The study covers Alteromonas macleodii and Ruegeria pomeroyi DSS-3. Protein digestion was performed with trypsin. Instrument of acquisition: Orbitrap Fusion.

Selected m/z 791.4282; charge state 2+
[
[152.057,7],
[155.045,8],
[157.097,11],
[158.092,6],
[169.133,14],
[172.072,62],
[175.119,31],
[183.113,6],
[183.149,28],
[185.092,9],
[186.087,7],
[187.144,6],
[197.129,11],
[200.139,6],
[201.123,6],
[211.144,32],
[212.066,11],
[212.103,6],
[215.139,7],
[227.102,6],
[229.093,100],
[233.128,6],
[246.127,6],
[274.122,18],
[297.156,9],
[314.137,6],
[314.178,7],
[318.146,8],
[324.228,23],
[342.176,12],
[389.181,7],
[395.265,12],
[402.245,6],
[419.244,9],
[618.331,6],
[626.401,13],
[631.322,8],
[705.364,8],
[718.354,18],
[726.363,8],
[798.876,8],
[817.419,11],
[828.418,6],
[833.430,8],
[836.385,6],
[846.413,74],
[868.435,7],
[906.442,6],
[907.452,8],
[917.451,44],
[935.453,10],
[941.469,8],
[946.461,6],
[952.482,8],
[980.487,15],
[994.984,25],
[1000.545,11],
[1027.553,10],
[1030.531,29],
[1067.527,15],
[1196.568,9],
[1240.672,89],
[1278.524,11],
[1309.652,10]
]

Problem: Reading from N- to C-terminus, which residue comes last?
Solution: It is arginine (R).

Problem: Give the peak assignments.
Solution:
- y1 +R, 175.119
- y4 +VAG, 402.245
- y8, 846.413
- y9 +A, 917.451
- y10 +L, 1030.531
- y12 +PL, 1240.672
- b2 +NG, 172.072
- b3 +G, 229.093
- b4 +L, 342.176
- y1-17, 158.092
- b2-17, 155.045
- b3-17, 212.066
- int LP-28, 183.149
- int LP, 211.144
- int LPL, 324.228
- int PLLA, 395.265

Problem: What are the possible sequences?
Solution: NGGLPLLAPMSEVAGR
ID confidence: 99%

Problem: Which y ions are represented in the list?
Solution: y1, y4, y8, y9, y10 and y12.

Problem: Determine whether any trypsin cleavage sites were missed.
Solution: None were missed.

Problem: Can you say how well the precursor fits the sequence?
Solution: theoretical_mz=791.4245; error=+4.7 ppm.